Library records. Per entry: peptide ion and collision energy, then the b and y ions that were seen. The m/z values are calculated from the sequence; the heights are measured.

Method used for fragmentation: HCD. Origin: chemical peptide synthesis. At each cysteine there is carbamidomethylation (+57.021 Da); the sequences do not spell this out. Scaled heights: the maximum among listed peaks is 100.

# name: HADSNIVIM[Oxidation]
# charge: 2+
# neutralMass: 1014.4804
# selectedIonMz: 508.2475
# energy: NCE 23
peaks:
166.05 79 y1
263.11 2 b5 2+
279.14 80 y2
319.65 5 b6 2+
324.13 2 b3
369.18 21 b7 2+
378.21 10 y3
425.72 5 b8 2+
525.21 5 b5
638.29 35 b6
737.36 100 b7
850.44 65 b8

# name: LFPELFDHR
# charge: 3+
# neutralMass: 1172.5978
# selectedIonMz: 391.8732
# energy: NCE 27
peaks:
156.59 2 y2 2+
175.12 14 y1
214.11 1 y3 2+
261.16 13 b2
287.64 2 y4 2+
312.18 100 y2
344.18 5 y5 2+
408.70 4 y6 2+
427.20 10 y3
457.23 55 y7 2+
487.26 3 b4
530.76 3 y8 2+
574.27 24 y4
687.36 46 y5
816.40 28 y6
913.45 1 y7

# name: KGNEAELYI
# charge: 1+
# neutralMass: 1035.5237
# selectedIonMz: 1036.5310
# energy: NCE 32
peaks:
295.17 5 y2
300.17 9 b3
429.21 23 b4
500.25 31 b5
629.29 72 b6
742.37 100 b7
905.44 63 b8

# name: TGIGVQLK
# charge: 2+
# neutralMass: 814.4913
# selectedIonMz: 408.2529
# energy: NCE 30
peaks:
147.11 7 y1
159.08 25 b2
244.17 1 y4 2+
260.20 15 y2
272.16 2 b3
329.18 1 b4
329.22 4 y6 2+
388.26 11 y3
428.25 1 b5
487.32 9 y4
544.35 100 y5
657.43 23 y6
714.45 28 y7

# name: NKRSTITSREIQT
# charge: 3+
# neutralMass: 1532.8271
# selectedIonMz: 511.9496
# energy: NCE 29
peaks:
120.07 39 y1
200.13 1 b3 2+
243.64 1 b4 2+
248.12 6 y2
294.17 3 b5 2+
350.71 18 b6 2+
361.21 1 y3
399.25 1 b3
401.23 6 b7 2+
417.72 1 y7 2+
444.75 1 b8 2+
486.28 6 b4
522.80 5 b9 2+
587.32 44 b10 2+
587.33 44 b5
643.86 93 b11 2+
646.35 7 y5
700.41 7 b6
707.89 100 b12 2+
710.40 2 y12 2+
733.38 11 y6
834.43 22 y7
947.52 2 y8

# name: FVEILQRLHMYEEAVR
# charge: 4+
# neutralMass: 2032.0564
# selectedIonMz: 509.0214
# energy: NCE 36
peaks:
175.12 46 y1
247.14 17 b2
345.22 19 y3
474.27 27 y4
603.31 44 y5
652.33 7 y10 2+
716.36 33 y11 2+
766.37 64 y6
772.90 100 y12 2+
829.45 57 y13 2+
893.97 17 y14 2+
897.41 36 y7
1034.47 6 y8

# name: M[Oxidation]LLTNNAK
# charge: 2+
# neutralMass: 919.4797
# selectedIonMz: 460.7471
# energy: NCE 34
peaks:
147.11 100 y1
218.15 27 y2
261.13 29 b2
332.19 22 y3
374.21 12 b3
446.24 23 y4
547.28 90 y5
660.37 79 y6
773.45 13 y7

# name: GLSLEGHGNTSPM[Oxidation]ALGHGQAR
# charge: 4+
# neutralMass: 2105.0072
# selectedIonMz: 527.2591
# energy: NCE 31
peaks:
171.11 16 b2
175.12 4 y1
258.14 5 b3
284.65 5 y5 2+
313.16 4 y6 2+
351.85 4 y10 3+
369.70 2 y7 2+
374.21 1 y3
405.22 2 y8 2+
431.24 6 y4
478.74 2 y9 2+
517.25 6 y15 3+
527.27 100 y10 2+
536.25 9 y16 3+
568.30 8 y5
570.78 3 y11 2+
579.27 18 y17 3+
616.96 12 y18 3+
621.31 3 y12 2+
625.32 27 y6
645.97 62 y19 3+
678.33 2 y13 2+
706.84 8 y14 2+
738.40 6 y7
741.36 2 b15 2+
775.37 3 y15 2+
803.88 1 y16 2+
809.44 5 y8
1053.53 2 y10

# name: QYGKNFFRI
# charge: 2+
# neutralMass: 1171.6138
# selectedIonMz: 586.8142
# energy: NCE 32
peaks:
132.10 22 y1
288.20 11 y2
435.27 13 y3
521.27 65 b8 2+
582.34 38 y4
696.38 64 y5
824.48 17 y6
881.50 100 y7
1044.56 10 y8

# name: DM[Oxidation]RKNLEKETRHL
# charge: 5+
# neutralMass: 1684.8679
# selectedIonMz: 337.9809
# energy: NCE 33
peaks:
132.10 100 y1
263.66 76 y4 2+
269.16 36 y2
274.14 7 b4 2+
328.18 44 y5 2+
331.16 53 b5 2+
342.53 11 y8 3+
387.70 19 b6 2+
392.23 75 y6 2+
425.26 21 y3
456.75 31 y7 2+
513.29 33 y8 2+
526.31 80 y4
547.27 20 b4
655.35 96 y5
661.31 10 b5
783.45 13 y6
912.49 8 y7